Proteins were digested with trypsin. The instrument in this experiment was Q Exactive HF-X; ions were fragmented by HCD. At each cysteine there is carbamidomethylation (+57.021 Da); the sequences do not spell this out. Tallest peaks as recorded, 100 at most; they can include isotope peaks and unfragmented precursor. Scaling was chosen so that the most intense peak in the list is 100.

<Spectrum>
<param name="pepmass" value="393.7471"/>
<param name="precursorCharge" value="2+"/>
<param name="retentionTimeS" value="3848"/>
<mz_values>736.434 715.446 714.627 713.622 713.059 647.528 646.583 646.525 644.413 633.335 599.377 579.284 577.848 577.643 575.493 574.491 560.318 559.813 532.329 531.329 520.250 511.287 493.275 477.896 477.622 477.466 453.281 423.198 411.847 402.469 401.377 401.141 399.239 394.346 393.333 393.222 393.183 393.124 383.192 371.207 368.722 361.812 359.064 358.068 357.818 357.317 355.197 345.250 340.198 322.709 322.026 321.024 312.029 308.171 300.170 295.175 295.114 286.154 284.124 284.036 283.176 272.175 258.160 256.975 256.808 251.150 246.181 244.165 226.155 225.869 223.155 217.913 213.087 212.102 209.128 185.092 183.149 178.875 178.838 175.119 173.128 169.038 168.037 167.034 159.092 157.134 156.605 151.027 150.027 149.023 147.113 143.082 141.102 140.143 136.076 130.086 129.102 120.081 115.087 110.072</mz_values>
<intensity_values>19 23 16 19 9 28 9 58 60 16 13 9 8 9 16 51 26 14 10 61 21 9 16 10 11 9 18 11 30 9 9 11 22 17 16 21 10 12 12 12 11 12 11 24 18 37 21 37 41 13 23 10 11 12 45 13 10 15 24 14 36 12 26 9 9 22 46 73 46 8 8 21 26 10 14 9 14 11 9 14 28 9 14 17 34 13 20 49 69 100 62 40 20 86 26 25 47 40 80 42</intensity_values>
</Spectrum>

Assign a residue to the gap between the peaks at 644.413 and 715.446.
The difference is 71.033, which corresponds to alanine (A), residue mass 71.037.

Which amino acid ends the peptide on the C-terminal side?
The residue is lysine (K).

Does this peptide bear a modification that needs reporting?
Negative.

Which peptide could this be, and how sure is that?
AALWVVK [confident]

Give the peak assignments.
115.087 a2; 129.102 y1-18; 130.086 y1-17; 143.082 b2; 147.113 y1; 159.092 Imm-W; 246.181 y2; 322.709 y5^2; 345.250 y3; 371.207 ALW internal; 399.239 LWV internal; 531.329 y4; 532.329 y4 M+1; 644.413 y5; 715.446 y6

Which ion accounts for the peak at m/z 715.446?
The peak at m/z 715.446 is the ion y6, which here means the last 6 residues (ALWVVK), charge 1+.

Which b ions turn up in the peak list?
b2.

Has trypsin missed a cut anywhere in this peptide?
Missed sites: 0.